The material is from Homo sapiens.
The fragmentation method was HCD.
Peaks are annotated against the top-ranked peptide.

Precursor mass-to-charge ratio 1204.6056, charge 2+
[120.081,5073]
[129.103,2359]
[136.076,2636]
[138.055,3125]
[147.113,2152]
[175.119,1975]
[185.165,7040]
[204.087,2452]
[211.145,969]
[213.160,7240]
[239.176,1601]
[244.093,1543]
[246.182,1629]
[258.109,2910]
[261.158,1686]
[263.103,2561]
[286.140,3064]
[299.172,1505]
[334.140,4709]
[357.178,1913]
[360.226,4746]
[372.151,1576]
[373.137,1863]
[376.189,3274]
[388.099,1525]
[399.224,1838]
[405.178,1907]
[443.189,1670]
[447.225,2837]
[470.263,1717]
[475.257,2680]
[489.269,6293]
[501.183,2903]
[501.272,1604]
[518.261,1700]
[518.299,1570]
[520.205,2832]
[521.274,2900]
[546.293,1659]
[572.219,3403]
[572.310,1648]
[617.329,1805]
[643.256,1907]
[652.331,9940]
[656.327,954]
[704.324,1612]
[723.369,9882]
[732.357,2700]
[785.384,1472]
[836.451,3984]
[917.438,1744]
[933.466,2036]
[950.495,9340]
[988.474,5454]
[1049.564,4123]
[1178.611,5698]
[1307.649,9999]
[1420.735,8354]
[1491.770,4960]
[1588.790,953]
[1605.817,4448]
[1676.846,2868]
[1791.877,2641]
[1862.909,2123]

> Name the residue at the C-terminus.
Residue: lysine (K).

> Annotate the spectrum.
147.113 [y1 +K]; 246.182 [y2 +V]; 489.269 [y4 +EN]; 652.331 [y5 +Y]; 723.369 [y6 +A]; 836.451 [y7 +L]; 950.495 [y8 +N]; 1049.564 [y9 +V]; 1178.611 [y10 +E]; 1307.649 [y11 +E]; 1420.735 [y12 +I]; 1491.770 [y13 +A]; 1605.817 [y14 +N]; 1676.846 [y15 +A]; 1791.877 [y16 +D]; 1862.909 [y17 +A]; 213.160 [b2 +VL]; 360.226 [b3 +F]; 475.257 [b4 +D]; 546.293 [b5 +A]; 617.329 [b6 +A]; 732.357 [b7 +D]; 917.438 [b9 +AN]; 988.474 [b10 +A]; 129.103 [y1-H2O]; 933.466 [y8-NH3]; 1588.790 [y14-NH3]; 785.384 [b8-H2O]; 185.165 [a2]; 518.299 [a5]; 244.093 [EN internal]; 258.109 [DAA internal]; 261.158 [LF internal]; 263.103 [FD internal]; 299.172 [NAI internal]; 334.140 [FDA internal]; 372.151 [ADAN internal]; 373.137 [DAAD internal]; 376.189 [LFD internal]; 405.178 [FDAA internal]; 447.225 [LFDA internal]; 120.081 [immonium F]; 136.076 [immonium Y]

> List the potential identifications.
VLFDAADANAIEEVNLAYENVK
Confidence in the match: confident

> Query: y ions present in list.
y1, y2, y4, y5, y6, y7, y8, y9, y10, y11, y12, y13, y14, y15, y16 and y17.